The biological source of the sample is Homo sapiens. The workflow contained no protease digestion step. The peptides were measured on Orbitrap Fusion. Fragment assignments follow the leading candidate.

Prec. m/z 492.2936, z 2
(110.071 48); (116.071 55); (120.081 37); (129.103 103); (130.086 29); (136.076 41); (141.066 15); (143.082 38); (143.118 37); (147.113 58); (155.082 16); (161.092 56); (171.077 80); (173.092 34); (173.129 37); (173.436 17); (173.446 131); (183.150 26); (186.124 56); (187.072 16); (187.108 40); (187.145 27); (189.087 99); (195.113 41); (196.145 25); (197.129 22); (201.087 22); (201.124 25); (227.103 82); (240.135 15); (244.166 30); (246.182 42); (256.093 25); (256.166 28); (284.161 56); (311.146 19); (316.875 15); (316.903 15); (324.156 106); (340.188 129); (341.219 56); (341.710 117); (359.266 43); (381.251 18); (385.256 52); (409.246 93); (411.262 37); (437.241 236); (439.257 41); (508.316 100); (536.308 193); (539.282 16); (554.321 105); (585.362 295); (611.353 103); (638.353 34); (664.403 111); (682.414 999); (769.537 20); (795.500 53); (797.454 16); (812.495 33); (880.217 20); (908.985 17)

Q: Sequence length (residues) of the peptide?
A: 9 amino acid residues.

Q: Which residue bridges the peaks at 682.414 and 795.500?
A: The two peaks differ by 113.086; this matches leucine or isoleucine (L/I), residue mass 113.084.

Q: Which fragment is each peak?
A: y1 = 147.113; y2 = 246.182; y3 = 359.266; y5 = 585.362; y6 = 682.414; y6++ = 341.710; y7 = 795.500; b2 = 189.087; y1-H2O = 129.103; y1-NH3 = 130.086; y6-H2O = 664.403; b2-H2O = 171.077; b3-H2O = 284.161; a2 = 161.092; PP internal = 195.113; PE internal = 227.103; PPE internal = 324.156; PEL internal = 340.188; TIPP internal = 409.246; IPPE internal = 437.241; PELV internal = 439.257; PPELV internal = 536.308

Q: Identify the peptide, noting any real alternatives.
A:
1. STIPPELVK (confidence 99%)

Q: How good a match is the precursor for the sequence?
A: The calculated m/z equals 492.2922; accordingly, the error equals +2.8 ppm.

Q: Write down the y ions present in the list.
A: y1, y2, y3, y5, y6 and y7.

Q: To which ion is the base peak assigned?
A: The m/z 682.414 peak is y6, meaning the last 6 residues (PPELVK), charge 1+.

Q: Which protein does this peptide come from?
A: Serine/threonine-protein kinase RIO2 (RIOK2, Q9BVS4), residues 494 to 502.